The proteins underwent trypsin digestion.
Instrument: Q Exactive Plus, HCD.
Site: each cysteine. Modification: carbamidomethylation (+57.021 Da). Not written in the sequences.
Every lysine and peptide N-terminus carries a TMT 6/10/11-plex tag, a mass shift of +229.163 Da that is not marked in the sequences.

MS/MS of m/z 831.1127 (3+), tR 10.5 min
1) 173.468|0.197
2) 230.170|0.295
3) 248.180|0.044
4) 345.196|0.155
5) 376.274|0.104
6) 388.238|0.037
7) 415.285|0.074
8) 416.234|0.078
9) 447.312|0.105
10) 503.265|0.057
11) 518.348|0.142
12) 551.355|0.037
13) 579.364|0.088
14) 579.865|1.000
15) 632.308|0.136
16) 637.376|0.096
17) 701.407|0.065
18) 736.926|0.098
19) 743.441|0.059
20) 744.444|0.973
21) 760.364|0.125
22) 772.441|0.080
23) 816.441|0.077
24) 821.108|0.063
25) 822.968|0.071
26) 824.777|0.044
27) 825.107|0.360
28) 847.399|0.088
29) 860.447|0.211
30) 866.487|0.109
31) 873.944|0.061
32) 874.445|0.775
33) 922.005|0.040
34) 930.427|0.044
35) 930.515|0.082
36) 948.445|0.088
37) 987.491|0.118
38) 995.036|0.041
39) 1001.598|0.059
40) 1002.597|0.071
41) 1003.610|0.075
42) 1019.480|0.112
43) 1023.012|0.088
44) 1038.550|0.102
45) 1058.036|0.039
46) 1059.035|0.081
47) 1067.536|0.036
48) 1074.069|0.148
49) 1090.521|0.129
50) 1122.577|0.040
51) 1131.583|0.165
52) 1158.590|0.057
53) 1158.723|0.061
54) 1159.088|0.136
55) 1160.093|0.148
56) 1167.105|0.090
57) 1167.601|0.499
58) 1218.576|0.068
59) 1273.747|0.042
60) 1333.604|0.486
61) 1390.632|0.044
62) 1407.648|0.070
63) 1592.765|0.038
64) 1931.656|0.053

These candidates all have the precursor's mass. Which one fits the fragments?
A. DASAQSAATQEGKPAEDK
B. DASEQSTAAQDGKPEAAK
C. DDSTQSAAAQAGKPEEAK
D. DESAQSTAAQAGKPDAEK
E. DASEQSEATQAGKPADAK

The answer is B.

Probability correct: 99%
Ions assigned: y7++ = 579.87, y5 = 744.44, b13++ = 874.45, b11 = 1333.60, p-H2O+++ = 825.11, cleaved tag = 230.17, b1 = 345.20, y17++ = 1074.07, y3 = 518.35, b4 = 632.31, b9 = 1090.52, b5 = 760.36, b15++ = 987.49, b8 = 1019.48, y13++ = 866.49, y2 = 447.31, y1 = 376.27, y16++ = 1038.55, y10++ = 736.93, y8++ = 637.38, b6 = 847.40, b16++ = 1023.01, b7 = 948.45, y14++ = 930.52, y11++ = 772.44, b2 = 416.23, internal GK = 415.29, y12++ = 822.97, b10 = 1218.58, y9++ = 701.41, y7 = 1158.72, b3 = 503.27, b12 = 1390.63, b7-H2O = 930.43, y8 = 1273.75, y15++ = 995.04, y14-NH3++ = 922.01, a2 = 388.24, y6++ = 551.36